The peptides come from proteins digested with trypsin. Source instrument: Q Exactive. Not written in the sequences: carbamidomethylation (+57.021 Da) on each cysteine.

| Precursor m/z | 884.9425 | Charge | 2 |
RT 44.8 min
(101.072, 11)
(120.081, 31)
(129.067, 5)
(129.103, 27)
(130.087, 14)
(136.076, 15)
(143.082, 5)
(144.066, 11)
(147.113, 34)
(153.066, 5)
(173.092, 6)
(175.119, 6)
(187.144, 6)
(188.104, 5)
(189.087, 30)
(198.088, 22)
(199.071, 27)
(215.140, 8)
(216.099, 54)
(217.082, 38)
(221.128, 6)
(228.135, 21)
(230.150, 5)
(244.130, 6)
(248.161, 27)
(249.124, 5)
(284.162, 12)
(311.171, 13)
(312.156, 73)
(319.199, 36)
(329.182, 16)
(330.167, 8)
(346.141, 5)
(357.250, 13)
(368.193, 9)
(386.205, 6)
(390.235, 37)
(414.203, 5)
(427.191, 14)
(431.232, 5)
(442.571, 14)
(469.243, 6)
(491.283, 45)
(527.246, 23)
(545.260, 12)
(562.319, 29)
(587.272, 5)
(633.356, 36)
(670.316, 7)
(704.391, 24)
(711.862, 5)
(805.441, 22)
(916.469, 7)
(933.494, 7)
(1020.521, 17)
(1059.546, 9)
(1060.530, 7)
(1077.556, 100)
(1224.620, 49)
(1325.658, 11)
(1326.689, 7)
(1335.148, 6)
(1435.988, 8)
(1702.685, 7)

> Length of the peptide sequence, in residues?
A total of 18 residues.

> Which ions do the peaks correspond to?
1077.56 = y12+; 312.16 = b3-H2O+; 216.10 = internal NT; 1224.62 = y13+; 491.28 = y5+; 217.08 = b2+; 390.24 = y4+; 319.20 = y3+; 633.36 = y7+; 147.11 = y1+; 120.08 = imm(F); 189.09 = a2+; 562.32 = y6+; 129.10 = y1-H2O+; 199.07 = b2-H2O+; 248.16 = y2+; 704.39 = y8+; 527.25 = b5-H2O+; 805.44 = y9+; 198.09 = internal NT-H2O; 228.14 = internal LN; 1020.52 = y11+; 329.18 = internal TLN; 130.09 = y1-NH3+; 311.17 = internal TLN-H2O; 545.26 = b5+; 101.07 = imm(Q); 1325.66 = y14+; 1059.55 = y12-H2O+; 330.17 = b3+; 215.14 = internal TL; 1060.53 = y12-NH3+; 933.49 = y10+; 916.47 = y10-NH3+; 187.14 = internal TL-CO; 244.13 = internal TAA; 221.13 = internal TF-CO; 173.09 = internal TA; 249.12 = internal TF; 230.15 = y2-H2O+; 143.08 = internal AA; 188.10 = internal NT-CO

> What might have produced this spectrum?
DTLNTFGSQTAAATAATK
Est. probability: 0.99

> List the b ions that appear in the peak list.
b2, b3 and b5.

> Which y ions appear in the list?
y1, y2, y3, y4, y5, y6, y7, y8, y9, y10, y11, y12, y13 and y14.